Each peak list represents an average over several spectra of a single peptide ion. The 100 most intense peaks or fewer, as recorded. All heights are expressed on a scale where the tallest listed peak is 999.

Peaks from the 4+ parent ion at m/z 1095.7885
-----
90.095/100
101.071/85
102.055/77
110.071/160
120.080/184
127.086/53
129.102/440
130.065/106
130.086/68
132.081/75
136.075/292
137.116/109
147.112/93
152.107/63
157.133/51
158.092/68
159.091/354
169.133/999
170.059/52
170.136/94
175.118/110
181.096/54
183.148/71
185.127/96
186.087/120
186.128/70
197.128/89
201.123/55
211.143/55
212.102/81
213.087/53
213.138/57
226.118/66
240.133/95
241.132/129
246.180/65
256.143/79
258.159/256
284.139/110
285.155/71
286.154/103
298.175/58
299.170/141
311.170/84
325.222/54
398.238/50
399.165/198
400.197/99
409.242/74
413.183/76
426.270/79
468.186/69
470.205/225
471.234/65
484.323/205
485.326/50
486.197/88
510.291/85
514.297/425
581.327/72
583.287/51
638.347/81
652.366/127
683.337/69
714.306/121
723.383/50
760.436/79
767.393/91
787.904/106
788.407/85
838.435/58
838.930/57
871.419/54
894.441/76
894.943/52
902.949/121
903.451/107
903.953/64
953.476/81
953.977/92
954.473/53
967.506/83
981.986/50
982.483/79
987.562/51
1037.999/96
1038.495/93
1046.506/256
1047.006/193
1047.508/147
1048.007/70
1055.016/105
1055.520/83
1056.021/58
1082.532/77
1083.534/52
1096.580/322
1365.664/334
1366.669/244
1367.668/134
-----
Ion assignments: 175.118 = y1 +R, 484.323 = y4 +PIV, 760.436 = y6 +FE, 987.562 = y8 +NL, 1365.664 = y35(3+), 286.154 = b2 +WV, 400.197 = b3 +N, 471.234 = b4 +A, 158.092 = y1-17, 258.159 = a2, 285.155 = internal VNA, 299.170 = internal NAL, 398.238 = internal VNAL, 101.071 = immonium Q, 102.055 = immonium E, 110.071 = immonium H, 120.080 = immonium F, 159.091 = immonium W, 485.326 = y4 isotope
Best candidate: WVNALVSELN[Deamidated]DKEQHGSQWKFDVHTN[Deamidated]AEQNLFEPIVR, outside chance, 15%; or WVNALVSELN[Deamidated]DKEQ[Deamidated]HGSQWKFDVHTNAEQNLFEPIVR, outside chance, 10%; or WVNALVSELN[Deamidated]DKEQHGSQ[Deamidated]WKFDVHTNAEQNLFEPIVR, outside chance, 10%; or WVN[Deamidated]ALVSELN[Deamidated]DKEQHGSQWKFDVHTNAEQNLFEPIVR, outside chance, 10%; or none of these, uncertain, 55%

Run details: The biological source of the sample is Escherichia coli. These are HCD spectra.